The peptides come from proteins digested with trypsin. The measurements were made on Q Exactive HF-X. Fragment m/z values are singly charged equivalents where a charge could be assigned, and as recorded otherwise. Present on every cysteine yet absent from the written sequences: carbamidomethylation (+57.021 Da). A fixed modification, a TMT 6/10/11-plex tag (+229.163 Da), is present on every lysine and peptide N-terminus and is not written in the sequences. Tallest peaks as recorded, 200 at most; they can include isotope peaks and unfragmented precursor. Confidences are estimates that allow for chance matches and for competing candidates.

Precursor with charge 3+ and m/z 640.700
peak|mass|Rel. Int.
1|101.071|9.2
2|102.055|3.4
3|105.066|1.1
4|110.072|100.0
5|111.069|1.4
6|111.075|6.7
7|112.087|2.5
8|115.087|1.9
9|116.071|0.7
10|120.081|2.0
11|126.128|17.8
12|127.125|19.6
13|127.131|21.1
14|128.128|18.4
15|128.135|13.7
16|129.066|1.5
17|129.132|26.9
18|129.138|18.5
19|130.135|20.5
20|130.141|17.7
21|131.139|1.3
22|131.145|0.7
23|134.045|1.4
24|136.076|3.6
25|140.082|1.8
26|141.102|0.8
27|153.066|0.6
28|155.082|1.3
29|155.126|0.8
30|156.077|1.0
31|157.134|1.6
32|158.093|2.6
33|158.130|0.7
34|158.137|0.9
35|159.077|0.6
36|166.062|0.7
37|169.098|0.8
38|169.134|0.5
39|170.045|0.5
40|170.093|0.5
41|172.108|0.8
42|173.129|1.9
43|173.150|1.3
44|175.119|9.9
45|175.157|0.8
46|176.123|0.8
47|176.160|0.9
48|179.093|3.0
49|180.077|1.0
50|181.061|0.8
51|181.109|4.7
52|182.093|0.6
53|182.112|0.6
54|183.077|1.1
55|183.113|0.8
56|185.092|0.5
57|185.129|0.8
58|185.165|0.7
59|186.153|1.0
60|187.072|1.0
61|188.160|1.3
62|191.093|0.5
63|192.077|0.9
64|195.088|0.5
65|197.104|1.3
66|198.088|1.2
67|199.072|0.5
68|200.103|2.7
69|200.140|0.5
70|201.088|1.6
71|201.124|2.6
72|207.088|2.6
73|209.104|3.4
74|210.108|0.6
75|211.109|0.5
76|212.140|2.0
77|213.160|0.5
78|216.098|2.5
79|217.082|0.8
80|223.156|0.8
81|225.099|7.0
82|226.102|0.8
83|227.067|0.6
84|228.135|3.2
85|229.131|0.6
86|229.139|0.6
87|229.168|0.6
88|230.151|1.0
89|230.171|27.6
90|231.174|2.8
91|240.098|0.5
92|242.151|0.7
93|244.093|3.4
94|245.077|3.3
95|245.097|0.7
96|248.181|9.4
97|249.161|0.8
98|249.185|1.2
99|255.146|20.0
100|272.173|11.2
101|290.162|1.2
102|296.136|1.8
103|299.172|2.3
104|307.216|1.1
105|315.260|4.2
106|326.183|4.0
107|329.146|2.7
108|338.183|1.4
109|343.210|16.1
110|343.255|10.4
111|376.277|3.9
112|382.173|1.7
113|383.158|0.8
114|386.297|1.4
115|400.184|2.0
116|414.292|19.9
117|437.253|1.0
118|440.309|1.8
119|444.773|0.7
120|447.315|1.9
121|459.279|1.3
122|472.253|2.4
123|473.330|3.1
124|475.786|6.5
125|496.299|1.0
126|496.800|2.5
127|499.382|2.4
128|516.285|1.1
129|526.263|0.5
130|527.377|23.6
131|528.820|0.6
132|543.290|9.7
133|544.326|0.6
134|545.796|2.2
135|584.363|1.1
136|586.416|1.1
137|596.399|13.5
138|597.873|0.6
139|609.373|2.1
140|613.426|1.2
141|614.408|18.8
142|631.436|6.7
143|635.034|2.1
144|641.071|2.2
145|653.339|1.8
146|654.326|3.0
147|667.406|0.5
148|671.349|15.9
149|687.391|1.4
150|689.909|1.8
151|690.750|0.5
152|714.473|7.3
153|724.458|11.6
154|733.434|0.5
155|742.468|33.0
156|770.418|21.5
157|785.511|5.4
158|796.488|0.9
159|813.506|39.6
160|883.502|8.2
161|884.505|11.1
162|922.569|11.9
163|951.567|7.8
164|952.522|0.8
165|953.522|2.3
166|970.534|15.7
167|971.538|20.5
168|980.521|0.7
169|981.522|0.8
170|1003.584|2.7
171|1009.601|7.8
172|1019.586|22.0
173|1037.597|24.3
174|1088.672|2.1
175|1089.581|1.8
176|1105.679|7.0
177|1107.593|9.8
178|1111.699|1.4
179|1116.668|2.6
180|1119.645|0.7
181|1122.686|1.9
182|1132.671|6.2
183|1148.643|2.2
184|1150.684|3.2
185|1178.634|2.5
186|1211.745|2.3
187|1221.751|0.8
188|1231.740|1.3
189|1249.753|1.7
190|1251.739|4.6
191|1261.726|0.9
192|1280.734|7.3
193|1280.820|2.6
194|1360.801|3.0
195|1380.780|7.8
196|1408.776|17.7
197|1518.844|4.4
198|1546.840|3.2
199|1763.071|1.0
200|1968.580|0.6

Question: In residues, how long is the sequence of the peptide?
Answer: Residues: 16.

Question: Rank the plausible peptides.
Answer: LALSQAHSLVQAEAPR (secure)

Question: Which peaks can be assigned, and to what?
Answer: 175.119 [y1] | 272.173 [y2] | 343.210 [y3] | 172.108 [y3^2] | 472.253 [y4] | 543.290 [y5] | 671.349 [y6] | 770.418 [y7] | 883.502 [y8] | 970.534 [y9] | 1107.593 [y10] | 1178.634 [y11] | 343.255 [b1] | 414.292 [b2] | 527.377 [b3] | 614.408 [b4] | 742.468 [b5] | 813.506 [b6] | 475.786 [b7^2] | 1037.597 [b8] | 1150.684 [b9] | 1249.753 [b10] | 158.093 [y1-17] | 255.146 [y2-17] | 326.183 [y3-17] | 526.263 [y5-17] | 653.339 [y6-18] | 654.326 [y6-17] | 952.522 [y9-18] | 1089.581 [y10-18] | 596.399 [b4-18] | 724.458 [b5-18] | 1019.586 [b8-18] | 1132.671 [b9-18] | 1231.740 [b10-18] | 315.260 [a1] | 386.297 [a2] | 499.382 [a3] | 586.416 [a4] | 714.473 [a5] | 785.511 [a6] | 1009.601 [a8] | 1122.686 [a9] | 1221.751 [a10] | 141.102 [internal AP-28] | 157.134 [internal AL-28] | 169.098 [internal AP] | 173.129 [internal LS-28] | 181.109 [internal AH-28] | 183.077 [internal AE-18] | 183.113 [internal LS-18] | 185.129 [internal AL] | 185.165 [internal LV-28] | 197.104 [internal HS-28] | 198.088 [internal SQ-18] | 200.103 [internal QA] | 200.140 [internal VQ-28] | 201.088 [internal AE] | 201.124 [internal LS] | 207.088 [internal HS-18] | 209.104 [internal AH] | 213.160 [internal LV] | 216.098 [internal SQ] | 225.099 [internal HS] | 228.135 [internal VQ] | 296.136 [internal AHS] | 299.172 [internal VQA] | 329.146 [internal QAE] | 338.183 [internal HSL] | 400.184 [internal QAEA] | 437.253 [internal HSLV] | 101.071 [imm. Q] | 102.055 [imm. E] | 110.072 [imm. H] | 112.087 [imm. R-17] | 230.171 [cleaved tag] | 126.128 [reporter] | 127.125 [reporter] | 127.131 [reporter] | 128.128 [reporter] | 128.135 [reporter] | 129.132 [reporter] | 129.138 [reporter] | 130.135 [reporter] | 130.141 [reporter] | 131.139 [reporter] | 131.145 [reporter] | 111.075 [imm. H 13C] | 176.123 [y1 13C] | 182.112 [internal AH-28 13C] | 210.108 [internal AH 13C] | 226.102 [internal HS 13C] | 229.139 [internal VQ 13C] | 231.174 [cleaved tag 13C]